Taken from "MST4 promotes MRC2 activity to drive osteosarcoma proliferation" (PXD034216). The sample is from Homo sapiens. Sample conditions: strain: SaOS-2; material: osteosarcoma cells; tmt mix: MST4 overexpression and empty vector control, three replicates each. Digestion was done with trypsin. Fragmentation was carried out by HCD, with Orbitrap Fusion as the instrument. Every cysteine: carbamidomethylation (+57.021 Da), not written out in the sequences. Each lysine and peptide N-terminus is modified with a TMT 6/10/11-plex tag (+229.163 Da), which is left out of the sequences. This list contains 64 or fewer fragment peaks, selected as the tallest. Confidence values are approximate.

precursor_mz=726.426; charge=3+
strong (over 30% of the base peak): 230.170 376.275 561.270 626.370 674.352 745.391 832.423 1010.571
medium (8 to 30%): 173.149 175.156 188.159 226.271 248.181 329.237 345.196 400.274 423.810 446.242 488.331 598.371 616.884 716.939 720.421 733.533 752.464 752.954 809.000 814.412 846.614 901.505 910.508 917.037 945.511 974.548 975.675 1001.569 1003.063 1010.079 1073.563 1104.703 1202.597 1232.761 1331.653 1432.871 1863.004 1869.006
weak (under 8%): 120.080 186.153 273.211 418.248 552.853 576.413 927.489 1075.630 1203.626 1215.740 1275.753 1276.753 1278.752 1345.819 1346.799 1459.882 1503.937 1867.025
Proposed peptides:
1. DTDIASLQEELKK [99%]
PTMs: only the fixed ones | Chemical formula: C87[13C]12H168N19[15N]3O31 | Cleavages seen: 12 of 12 | From protein: Sarcolemmal membrane-associated protein (SLMAP, Q14BN4) | Measured neutral mass: 2176.256 Da | Order not shown by the fragments: none
Assigned peaks:
tag ion 230.170
b3 561.270
y1 376.275
b4 674.352
b6 832.423
b5 745.391
b1 345.196
b6-H2O 814.412
y9 2+ 752.464
y5 1104.703
y4 2+ 488.331
y3 2+ 423.810
b10 1331.653
b12 2+ 901.505
b7 945.511
p-H2O 3+ 720.421
y10 2+ 809.000
y2 733.533
y6 1232.761
y3 846.614
b8 1073.563
b9 1202.597
y8 1432.871
y6 2+ 616.884
y8 2+ 716.939
y12 2+ 917.037
b2 446.242
b7-H2O 927.489
y5 2+ 552.853
y6-NH3 1215.740
a2 418.248